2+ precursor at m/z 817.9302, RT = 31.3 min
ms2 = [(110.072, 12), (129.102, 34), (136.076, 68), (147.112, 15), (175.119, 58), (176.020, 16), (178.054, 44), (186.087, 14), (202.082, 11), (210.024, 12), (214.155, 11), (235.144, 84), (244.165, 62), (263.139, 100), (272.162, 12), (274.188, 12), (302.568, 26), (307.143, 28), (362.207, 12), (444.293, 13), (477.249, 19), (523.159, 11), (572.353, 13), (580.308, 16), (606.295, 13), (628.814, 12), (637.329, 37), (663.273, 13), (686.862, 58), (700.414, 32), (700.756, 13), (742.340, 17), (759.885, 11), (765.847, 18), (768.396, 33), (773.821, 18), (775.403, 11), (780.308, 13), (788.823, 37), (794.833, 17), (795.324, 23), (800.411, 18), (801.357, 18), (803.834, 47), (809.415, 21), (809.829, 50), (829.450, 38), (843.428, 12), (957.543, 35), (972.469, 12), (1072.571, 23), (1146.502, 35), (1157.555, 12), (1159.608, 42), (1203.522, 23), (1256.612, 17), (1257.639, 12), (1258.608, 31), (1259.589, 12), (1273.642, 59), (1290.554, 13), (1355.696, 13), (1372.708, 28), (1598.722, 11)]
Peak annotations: 263.139 is b2, 235.144 is a2, 136.076 is immonium Y, 1273.642 is y11, 175.119 is y1, 686.862 is y12^2, 1159.608 is y10, 829.450 is y7, 637.329 is y11^2, 957.543 is y8, 768.396 is y13^2, 700.414 is y6, 1372.708 is y12, 1072.571 is y9, 809.415 is precursor-NH3^2, 1256.612 is y11-NH3, 580.308 is y10^2, 572.353 is y5, 1355.696 is y12-NH3, 444.293 is y4, 628.814 is y11-NH3^2, 274.188 is y2, 362.207 is b3, 202.082 is internal NS, 759.885 is y13-NH3^2
Sequences that fit:
- VYVNSDKEQQAVVR: 99%
PTMs: none; Elemental formula: C70H115N21O24; Theoretical neutral mass: 1633.8424 Da; Error: +2.1 ppm; Matched intensity: 51%; Bond coverage: 12 of 13; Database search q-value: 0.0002; Protein match: Uncharacterized protein (GEV33_014425, A0A8J6H507); Position in protein: 1240-1253

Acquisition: The sample comes from Tenebrio molitor. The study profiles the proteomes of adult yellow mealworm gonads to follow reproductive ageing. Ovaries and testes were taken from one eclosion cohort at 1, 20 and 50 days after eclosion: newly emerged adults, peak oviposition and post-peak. Sample conditions: material: ovary; time: 1 days post-eclosion. The peptides come from proteins digested with trypsin. Precursors were fragmented using HCD; instrument: Q Exactive HF.